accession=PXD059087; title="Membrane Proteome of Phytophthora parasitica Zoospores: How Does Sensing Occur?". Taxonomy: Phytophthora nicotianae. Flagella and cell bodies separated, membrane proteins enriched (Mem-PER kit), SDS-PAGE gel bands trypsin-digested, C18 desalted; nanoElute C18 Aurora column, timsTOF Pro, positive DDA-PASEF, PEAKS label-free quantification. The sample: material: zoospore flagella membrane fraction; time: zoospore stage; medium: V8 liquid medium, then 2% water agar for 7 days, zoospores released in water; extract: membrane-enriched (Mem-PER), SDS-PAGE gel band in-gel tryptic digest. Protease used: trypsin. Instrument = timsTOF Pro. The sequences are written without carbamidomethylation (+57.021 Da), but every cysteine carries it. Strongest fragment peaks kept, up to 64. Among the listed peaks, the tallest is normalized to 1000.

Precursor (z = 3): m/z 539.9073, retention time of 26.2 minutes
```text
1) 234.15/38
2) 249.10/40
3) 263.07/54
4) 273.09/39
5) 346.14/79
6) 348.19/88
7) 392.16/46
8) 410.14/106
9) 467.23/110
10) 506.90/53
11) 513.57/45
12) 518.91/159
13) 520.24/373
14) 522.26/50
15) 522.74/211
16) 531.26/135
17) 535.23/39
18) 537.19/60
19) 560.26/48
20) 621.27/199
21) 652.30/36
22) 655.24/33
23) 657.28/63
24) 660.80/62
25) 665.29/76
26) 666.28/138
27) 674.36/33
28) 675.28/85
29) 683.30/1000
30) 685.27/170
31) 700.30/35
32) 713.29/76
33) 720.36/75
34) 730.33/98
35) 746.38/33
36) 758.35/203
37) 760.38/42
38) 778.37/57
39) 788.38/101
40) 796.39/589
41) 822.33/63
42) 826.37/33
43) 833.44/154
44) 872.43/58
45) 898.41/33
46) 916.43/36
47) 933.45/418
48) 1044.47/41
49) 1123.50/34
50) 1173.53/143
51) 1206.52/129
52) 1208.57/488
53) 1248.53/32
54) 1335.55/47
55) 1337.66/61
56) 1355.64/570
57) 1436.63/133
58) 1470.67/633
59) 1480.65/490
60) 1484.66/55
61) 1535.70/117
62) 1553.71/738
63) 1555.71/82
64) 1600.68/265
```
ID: M[+15.9949]DFFQHLYGDNSK
How sure: 0.99
Molecular formula: C72H100N18O23S
Monoisotopic mass: 1616.6929 Da
Precursor mass error: +4.4 ppm
Cleavages seen: 10 of 12
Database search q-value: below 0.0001
Observed mass: 1616.700 Da
Ion assignments: 234.15 (y2) | 263.07 (b2) | 348.19 (y3) | 410.14 (b3) | 467.23 (y8^2) | 520.24 (y5) | 522.26 (y9-18^2) | 522.74 (y9-17^2) | 531.26 (y9^2) | 560.26 (internal FFQH) | 621.27 (b5-64) | 665.29 (y6-18) | 666.28 (y6-17) | 683.30 (y6) | 685.27 (b5) | 778.37 (y7-18) | 796.39 (y7) | 822.33 (b6) | 916.43 (y8-17) | 933.45 (y8) | 1044.47 (y9-17) | 1206.52 (b10-64) | 1208.57 (y10) | 1355.64 (y11) | 1470.67 (y12)